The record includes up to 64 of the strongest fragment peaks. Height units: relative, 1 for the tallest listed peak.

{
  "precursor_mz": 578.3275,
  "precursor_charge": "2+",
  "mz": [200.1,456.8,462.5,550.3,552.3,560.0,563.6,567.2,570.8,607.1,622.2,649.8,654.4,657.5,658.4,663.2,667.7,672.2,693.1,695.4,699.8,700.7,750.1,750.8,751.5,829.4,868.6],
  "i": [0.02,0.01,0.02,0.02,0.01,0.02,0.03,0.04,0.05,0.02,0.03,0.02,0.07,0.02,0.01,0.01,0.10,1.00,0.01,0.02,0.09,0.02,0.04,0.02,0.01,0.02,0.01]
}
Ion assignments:
829.4: y7
Assignment: GLRPLSDELR, probability 0.90
Mods: none | Formula: C49H86N16O16 | Calculated mass: 1154.6408 Da | Explained intensity: 1% | Bonds covered: 1 of 9 | Protein: Uncharacterized protein (CHLRE_17g712300v5, A0A2K3CPR2) | Residues: 132-141 | Measured neutral mass: 1154.640 Da

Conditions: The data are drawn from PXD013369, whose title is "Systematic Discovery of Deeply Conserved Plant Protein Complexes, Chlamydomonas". Sample organism: Chlamydomonas reinhardtii. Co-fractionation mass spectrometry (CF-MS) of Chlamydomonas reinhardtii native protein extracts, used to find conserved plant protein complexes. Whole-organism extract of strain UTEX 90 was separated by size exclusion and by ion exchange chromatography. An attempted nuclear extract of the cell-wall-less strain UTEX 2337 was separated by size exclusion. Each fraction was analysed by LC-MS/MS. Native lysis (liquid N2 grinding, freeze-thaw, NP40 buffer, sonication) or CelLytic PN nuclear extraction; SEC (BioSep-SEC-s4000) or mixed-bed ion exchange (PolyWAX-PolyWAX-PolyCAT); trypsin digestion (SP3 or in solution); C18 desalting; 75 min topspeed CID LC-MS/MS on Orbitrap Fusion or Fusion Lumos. The sample: run type: fraction series; strain: UTEX 2337 (cell wall-less); material: whole cells; extract: nuclear extract (CelLytic PN kit); method: size exclusion fractionation (BioSep-SEC-s4000), Orbitrap Fusion; fraction: 27. Digestion was done with trypsin. Low-resolution MS/MS; allow 0.5 m/z on fragment masses.